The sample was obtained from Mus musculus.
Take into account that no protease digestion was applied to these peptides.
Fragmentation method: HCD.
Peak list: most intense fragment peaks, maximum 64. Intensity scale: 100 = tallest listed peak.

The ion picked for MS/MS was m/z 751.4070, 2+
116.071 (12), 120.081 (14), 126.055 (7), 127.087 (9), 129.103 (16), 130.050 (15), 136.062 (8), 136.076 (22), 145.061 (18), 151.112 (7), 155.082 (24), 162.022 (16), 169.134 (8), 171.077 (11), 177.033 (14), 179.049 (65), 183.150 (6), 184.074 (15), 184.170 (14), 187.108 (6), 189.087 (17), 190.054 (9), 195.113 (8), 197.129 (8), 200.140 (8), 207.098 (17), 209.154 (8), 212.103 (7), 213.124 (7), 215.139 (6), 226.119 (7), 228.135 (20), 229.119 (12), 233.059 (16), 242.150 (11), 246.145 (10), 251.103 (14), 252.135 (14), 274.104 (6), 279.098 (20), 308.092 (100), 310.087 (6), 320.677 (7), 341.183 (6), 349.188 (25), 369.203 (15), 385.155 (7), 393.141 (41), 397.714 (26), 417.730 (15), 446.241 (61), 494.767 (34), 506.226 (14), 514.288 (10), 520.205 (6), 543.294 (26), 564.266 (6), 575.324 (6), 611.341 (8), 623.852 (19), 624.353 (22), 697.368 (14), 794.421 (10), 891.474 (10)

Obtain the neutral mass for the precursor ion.
The m/z less the proton mass (1.00728), all multiplied by 2, is 1500.799 Da.

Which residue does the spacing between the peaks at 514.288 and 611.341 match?
For a gap of 97.053, the match is proline (P), with residue mass 97.053.

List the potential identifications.
1. GPPPPPPGPPPPPIST [0.99]

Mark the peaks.
207.098 = y2, 514.288 = y5, 611.341 = y6, 155.082 = b2, 252.135 = b3, 349.188 = b4, 446.241 = b5, 543.294 = b6, 697.368 = b8, 794.421 = b9, 891.474 = b10, 189.087 = y2-H2O, 127.087 = a2

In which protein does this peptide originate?
Adenylyl cyclase-associated protein 1 (Cap1, P40124), residues 228 to 243.

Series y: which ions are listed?
y2, y5 and y6.